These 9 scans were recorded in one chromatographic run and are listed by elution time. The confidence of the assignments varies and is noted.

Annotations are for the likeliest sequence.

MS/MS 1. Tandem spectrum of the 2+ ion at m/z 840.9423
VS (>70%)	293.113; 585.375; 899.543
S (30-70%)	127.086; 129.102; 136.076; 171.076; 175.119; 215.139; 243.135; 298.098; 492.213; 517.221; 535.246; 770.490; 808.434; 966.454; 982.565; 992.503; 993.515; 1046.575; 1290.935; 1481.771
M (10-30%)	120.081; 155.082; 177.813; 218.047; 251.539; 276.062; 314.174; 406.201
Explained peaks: y1 (175.12), y5 (585.38), y7 (770.49), y8 (899.54), y9 (1046.58), b2 (243.14), b3 (406.20), b4 (535.25), b4-H2O (517.22), a2 (215.14), int(YE) (293.11), immonium Y (136.08)
Shortlist: {"ELYEVM[+15.9949]EGKPVTIR picked at isotope +1": 0.99}
Bond coverage: 8 of 13
Residues whose order the peaks leave open: E1-L2, G8-K9, P10-I13

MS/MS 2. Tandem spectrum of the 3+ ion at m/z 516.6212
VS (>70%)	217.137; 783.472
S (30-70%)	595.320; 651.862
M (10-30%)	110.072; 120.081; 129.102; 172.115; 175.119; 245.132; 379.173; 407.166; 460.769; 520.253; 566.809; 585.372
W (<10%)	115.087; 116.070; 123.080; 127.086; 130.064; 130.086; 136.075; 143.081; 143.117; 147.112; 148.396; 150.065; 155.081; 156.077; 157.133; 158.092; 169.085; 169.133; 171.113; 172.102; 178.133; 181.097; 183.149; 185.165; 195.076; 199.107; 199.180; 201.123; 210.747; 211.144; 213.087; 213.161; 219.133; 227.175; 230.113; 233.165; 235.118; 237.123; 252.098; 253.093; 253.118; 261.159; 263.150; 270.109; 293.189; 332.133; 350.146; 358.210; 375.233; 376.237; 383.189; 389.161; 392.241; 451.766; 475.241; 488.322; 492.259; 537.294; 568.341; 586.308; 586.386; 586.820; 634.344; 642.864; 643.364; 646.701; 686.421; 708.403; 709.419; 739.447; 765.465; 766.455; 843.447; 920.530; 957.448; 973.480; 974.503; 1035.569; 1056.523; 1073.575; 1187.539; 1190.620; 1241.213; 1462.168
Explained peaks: y1 (175.12), y3 (375.23), y4 (488.32), y5 (585.37), y5²⁺ (293.19), y6 (686.42), y7 (783.47), y7²⁺ (392.24), y8 (920.53), y8²⁺ (460.77), y10²⁺ (566.81), y11²⁺ (595.32), y12²⁺ (651.86), y13²⁺ (708.40), b2 (245.13), y1-NH3 (158.09), y5-NH3 (568.34), y7-H2O (765.47), y8-H2O²⁺ (451.77), y11-H2O²⁺ (586.31), a2 (217.14), int(GP-CO) (127.09), int(IG-CO) (143.12), int(GP) (155.08), int(IG) (171.11), int(PT-H2O) (181.10), int(PI-CO) (183.15), int(PT) (199.11), int(LI-CO) (199.18), int(IS) (201.12), int(PI) (211.14), int(PD) (213.09), int(LI) (227.18), int(HP) (235.12), int(DH) (253.09), int(GPD) (270.11), int(PDH) (350.15), int(GPDH) (407.17), immonium H (110.07)
Shortlist: {"MLIGPDHPTPISIR picked at isotope +1": 0.99}
Bond coverage: 11 of 13
Residues whose order the peaks leave open: P5-D6, S12-I13

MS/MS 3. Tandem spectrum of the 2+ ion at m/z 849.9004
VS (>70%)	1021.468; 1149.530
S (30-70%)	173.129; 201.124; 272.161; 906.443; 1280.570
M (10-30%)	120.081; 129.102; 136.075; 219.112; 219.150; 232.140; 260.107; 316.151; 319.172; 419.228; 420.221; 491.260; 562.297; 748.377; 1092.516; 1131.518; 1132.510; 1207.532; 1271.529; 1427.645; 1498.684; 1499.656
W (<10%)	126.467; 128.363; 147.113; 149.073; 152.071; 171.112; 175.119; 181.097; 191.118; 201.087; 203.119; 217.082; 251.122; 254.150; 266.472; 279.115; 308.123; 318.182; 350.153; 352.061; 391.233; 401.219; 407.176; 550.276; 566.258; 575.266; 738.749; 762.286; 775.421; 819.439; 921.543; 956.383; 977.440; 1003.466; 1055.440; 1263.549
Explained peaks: y1 (175.12), y2 (232.14), y3 (319.17), y4 (420.22), y5 (491.26), y6 (562.30), y7 (748.38), y9 (906.44), y10 (1021.47), y11 (1149.53), y11²⁺ (575.27), y12 (1280.57), y13 (1427.65), y14 (1498.68), b2 (201.12), b3 (272.16), b4 (419.23), b5 (550.28), y10-H2O (1003.47), y11-H2O (1131.52), y11-NH3 (1132.51), y11-H2O²⁺ (566.26), y12-NH3 (1263.55), b3-H2O (254.15), b4-H2O (401.22), a2 (173.13), a4 (391.23), int(VA) (171.11), int(AF-CO) (191.12), int(AF) (219.11), int(FM-CO) (251.12), int(MQ) (260.11), int(FM) (279.12), int(VAF) (318.18), int(AFM) (350.15), int(FMQ) (407.18), immonium F (120.08)
Shortlist: {"TVAFMQN[+0.9840]GTWAATSGR": 0.99}
Bond coverage: 13 of 15
Residues whose order the peaks leave open: T1-V2, G8-T9

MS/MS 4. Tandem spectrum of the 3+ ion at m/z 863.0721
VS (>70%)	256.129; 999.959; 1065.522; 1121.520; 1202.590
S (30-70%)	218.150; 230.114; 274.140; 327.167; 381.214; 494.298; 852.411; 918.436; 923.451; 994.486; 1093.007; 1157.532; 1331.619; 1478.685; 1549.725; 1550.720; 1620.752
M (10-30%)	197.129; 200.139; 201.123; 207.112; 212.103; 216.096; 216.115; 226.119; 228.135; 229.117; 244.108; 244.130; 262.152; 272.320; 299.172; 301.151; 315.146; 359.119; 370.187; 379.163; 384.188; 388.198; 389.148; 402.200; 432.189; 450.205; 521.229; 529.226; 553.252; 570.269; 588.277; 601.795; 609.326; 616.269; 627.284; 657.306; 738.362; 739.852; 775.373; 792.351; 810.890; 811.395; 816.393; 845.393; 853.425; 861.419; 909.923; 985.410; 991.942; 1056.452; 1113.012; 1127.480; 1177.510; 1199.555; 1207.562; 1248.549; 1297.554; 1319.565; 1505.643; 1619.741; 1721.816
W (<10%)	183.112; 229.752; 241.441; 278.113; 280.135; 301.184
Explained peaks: y2 (218.15), y3 (381.21), y4 (494.30), y5 (609.33), y6 (738.36), y7 (852.41), y8 (923.45), y9 (994.49), y10 (1065.52), y11 (1202.59), y11²⁺ (601.80), y12 (1331.62), y13 (1478.69), y13²⁺ (739.85), y14 (1549.73), y14²⁺ (775.37), y15 (1620.75), y15²⁺ (810.89), y16 (1721.82), y16²⁺ (861.42), y17²⁺ (918.44), y18²⁺ (999.96), y19²⁺ (1093.01), y20²⁺ (1121.52), y22²⁺ (1207.56), b3 (274.14), b5 (402.20), b6 (588.28), y2-H2O (200.14), y2-NH3 (201.12), y12-H2O²⁺ (657.31), y17-NH3²⁺ (909.92), y20-NH3²⁺ (1113.01), b3-H2O (256.13), b4-H2O (327.17), b5-H2O (384.19), b6-H2O (570.27), int(TAG-H2O) (212.10), int(NT) (216.10), int(GW-CO) (216.12), int(ATA-H2O) (226.12), int(DL) (229.12), int(TAG) (230.11), int(GW) (244.11), int(ATA) (244.13), int(YN) (278.11), int(ATAG) (301.15), int(AGW) (315.15), int(NED) (359.12), int(YNT) (379.16), int(EDLY) (521.23), y15²⁺ isotope (811.40), y14 isotope (1550.72)
Shortlist: {"TATAGWYNTAAFEHAAANEDLYAK picked at isotope +1": 0.99}
Bond coverage: 21 of 23
Residues whose order the peaks leave open: T1-A2, A23-K24

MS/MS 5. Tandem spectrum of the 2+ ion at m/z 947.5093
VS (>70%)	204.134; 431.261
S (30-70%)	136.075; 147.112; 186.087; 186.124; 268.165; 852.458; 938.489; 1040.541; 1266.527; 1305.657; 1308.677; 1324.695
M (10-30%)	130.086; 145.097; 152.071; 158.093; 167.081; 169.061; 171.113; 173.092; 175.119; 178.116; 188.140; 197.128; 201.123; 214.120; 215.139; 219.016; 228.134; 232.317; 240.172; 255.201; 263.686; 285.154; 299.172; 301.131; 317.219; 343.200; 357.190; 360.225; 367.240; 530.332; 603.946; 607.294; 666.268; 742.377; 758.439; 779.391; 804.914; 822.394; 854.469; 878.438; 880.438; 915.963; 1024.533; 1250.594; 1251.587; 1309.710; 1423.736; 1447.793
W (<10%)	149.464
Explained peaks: y1 (147.11), y2 (204.13), y3 (317.22), y4 (431.26), y5 (530.33), y7 (758.44), y9 (1040.54), y12 (1324.70), y13 (1423.74), y15²⁺ (804.91), b2 (173.09), b4 (343.20), b9 (854.47), b12 (1251.59), y1-NH3 (130.09), y2-H2O (186.12), y16-H2O²⁺ (852.46), b3-H2O (268.17), a2 (145.10), parent-H2O²⁺ (938.49), int(GQ-CO) (158.09), int(IG) (171.11), int(GQ) (186.09), int(TI-H2O) (197.13), int(VN) (214.12), int(TI) (215.14), int(QV) (228.13), int(GQV) (285.15), int(IGQ) (299.17)
Shortlist: {"ATIGQVGNIEH[+15.9949]DLVNIGK": 0.70}

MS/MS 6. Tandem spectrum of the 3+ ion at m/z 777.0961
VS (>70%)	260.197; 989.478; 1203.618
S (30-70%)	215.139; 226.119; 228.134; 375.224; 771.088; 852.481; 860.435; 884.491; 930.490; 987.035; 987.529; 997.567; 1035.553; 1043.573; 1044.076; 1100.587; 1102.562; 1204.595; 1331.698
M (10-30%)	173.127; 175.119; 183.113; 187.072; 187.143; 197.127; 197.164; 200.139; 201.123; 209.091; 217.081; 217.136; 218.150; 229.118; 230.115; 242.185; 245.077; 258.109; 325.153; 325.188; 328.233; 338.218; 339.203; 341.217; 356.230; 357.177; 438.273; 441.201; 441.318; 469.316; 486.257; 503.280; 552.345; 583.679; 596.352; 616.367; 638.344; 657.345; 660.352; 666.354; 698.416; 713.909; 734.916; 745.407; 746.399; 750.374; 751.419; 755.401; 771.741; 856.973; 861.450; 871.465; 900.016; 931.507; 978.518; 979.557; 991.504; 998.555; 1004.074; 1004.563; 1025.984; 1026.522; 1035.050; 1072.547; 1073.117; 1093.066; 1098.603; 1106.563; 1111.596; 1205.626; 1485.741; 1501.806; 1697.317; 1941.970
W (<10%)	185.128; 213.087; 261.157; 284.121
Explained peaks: y2 (260.20), y3 (375.22), y4 (503.28), y5 (616.37), y6 (745.41), y7 (860.44), y8 (989.48), y9 (1102.56), y10 (1203.62), y11 (1331.70), y11²⁺ (666.35), y13 (1501.81), y13²⁺ (751.42), y16²⁺ (930.49), y17²⁺ (987.04), y18²⁺ (1043.57), y19²⁺ (1100.59), b3 (356.23), b4 (469.32), b6 (698.42), b8 (884.49), b9 (997.57), b13²⁺ (734.92), b15²⁺ (856.97), b18²⁺ (1035.05), y2-H2O (242.19), y4-NH3 (486.26), y11-H2O²⁺ (657.35), y17-NH3²⁺ (978.52), b2-NH3 (226.12), b3-H2O (338.22), b3-NH3 (339.20), b5-H2O (552.35), b9-H2O (979.56), b18-NH3²⁺ (1026.52), a3 (328.23), a4 (441.32), parent-NH3³⁺ (771.09), int(EG) (187.07), int(LT-CO) (187.14), int(LT-H2O) (197.13), int(NI-CO) (200.14), int(DL-CO) (201.12), int(LT) (215.14), int(ED-CO) (217.08), int(NI) (228.13), int(DL) (229.12), int(TQ) (230.12), int(ED) (245.08), int(QE) (258.11), int(NIL) (341.22), int(LQD) (357.18), y17²⁺ isotope (987.53), b18²⁺ isotope (1035.55), y18²⁺ isotope (1044.08)
Shortlist: {"KNILTQEGLKTLEDELQDLK picked at isotope +1": 0.99}
Bond coverage: 17 of 19
Residues whose order the peaks leave open: T5-Q6, L19-K20

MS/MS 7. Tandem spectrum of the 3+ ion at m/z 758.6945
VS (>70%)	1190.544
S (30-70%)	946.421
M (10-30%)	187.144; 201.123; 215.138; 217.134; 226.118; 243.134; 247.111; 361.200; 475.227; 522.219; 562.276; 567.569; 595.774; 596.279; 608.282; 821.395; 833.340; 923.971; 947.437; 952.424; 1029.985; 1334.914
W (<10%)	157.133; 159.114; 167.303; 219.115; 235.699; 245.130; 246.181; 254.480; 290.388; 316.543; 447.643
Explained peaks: y4 (475.23), y7 (833.34), y8 (946.42), y10 (1190.54), y10²⁺ (595.77), b2 (247.11), b9-H2O (952.42), a2 (219.12), int(LE-CO) (215.14), int(LE) (243.13), int(MI) (245.13), y10²⁺ isotope (596.28)
Shortlist: {"M[+15.9949]VFSVATSMIPFLENDDANR picked at isotope +1": 0.90}
Bond coverage: 5 of 19
Residues whose order the peaks leave open: M1-V2, F3-I10, P11-F12, E14-D16, D17-R20

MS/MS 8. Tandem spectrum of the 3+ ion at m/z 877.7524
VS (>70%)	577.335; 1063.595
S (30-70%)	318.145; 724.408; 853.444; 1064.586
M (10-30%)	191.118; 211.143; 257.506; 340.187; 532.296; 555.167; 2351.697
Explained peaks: y5 (577.34), y6 (724.41), y7 (853.44), y9 (1063.60), y9²⁺ (532.30), int(PL) (211.14), int(PGY) (318.15), int(PLE) (340.19)
Shortlist: {"NTFEEWDTGLATSDPLEFPGYLK picked at isotope +1": 0.60}

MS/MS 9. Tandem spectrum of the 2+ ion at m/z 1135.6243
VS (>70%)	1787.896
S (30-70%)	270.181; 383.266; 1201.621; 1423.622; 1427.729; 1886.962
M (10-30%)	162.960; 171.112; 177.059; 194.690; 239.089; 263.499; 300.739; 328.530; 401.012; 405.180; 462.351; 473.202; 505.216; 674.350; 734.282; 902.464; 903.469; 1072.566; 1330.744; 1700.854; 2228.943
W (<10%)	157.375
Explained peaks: y6 (674.35), y8 (902.46), y10 (1072.57), y11 (1201.62), y17 (1700.85), y18 (1787.90), y19 (1886.96), b2 (171.11), b3 (270.18), b4 (383.27), y4-NH3 (473.20), y8 isotope (903.47)
Shortlist: {"VAVLVSGGGTNLQ[+0.9840]AVIDAIEEGR picked at isotope +1": 0.80, "VAVLVSGGGTN[+0.9840]LQAVIDAIEEGR picked at isotope +1": 0.10}

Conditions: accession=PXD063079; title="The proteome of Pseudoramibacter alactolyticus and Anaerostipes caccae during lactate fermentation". The study covers Anaerostipes caccae and Pseudoramibacter alactolyticus. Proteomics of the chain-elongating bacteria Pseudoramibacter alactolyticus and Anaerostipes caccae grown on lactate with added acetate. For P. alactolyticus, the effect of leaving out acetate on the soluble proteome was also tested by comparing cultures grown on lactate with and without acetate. Sample details: material: cells; time: mid-exponential phase. The enzyme used for digestion was trypsin. The spectra come from Q Exactive, and fragmentation was by HCD.